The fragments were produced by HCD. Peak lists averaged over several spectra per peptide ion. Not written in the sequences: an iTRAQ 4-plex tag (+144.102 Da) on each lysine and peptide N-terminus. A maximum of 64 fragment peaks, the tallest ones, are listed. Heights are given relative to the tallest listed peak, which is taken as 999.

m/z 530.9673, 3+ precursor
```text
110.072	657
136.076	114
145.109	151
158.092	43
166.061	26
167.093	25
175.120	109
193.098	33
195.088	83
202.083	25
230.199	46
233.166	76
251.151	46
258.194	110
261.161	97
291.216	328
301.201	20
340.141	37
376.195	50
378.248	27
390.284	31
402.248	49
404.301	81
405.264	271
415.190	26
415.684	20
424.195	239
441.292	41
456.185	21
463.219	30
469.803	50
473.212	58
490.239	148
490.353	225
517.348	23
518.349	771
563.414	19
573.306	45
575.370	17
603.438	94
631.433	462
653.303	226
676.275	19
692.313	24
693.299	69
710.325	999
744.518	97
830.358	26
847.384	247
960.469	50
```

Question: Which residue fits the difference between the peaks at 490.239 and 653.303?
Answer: For a gap of 163.064, the match is tyrosine (Y), with residue mass 163.063.

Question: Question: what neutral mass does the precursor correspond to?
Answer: That works out to 1589.880 Da: (m/z − 1.00728) × 3.

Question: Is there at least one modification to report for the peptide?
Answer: No, none to report.

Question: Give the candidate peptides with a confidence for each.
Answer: LFLLLHGYNSNR (confidence 99%)

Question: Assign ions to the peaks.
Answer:
175.12	y1
376.20	y3
490.24	y4
653.30	y5
710.33	y6
847.38	y7
424.20	y7++
960.47	y8
258.19	b1
405.26	b2
518.35	b3
631.43	b4
744.52	b5
441.29	b6++
469.80	b7++
158.09	y1-NH3
473.21	y4-NH3
692.31	y6-H2O
693.30	y6-NH3
830.36	y7-NH3
415.19	y7-H2O++
415.68	y7-NH3++
230.20	a1
490.35	a3
603.44	a4
167.09	int. HG-CO
195.09	int. HG
202.08	int. NS
233.17	int. FL-CO
251.15	int. LH
261.16	int. FL
110.07	Imm-H
136.08	Imm-Y
145.11	tag ion

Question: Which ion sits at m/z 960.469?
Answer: m/z 960.469 = y8; the last 8 residues (LHGYNSNR), charge 1+.

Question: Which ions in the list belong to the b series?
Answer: b1, b2, b3, b4, b5, b6 and b7.

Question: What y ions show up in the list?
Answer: y1, y3, y4, y5, y6, y7 and y8.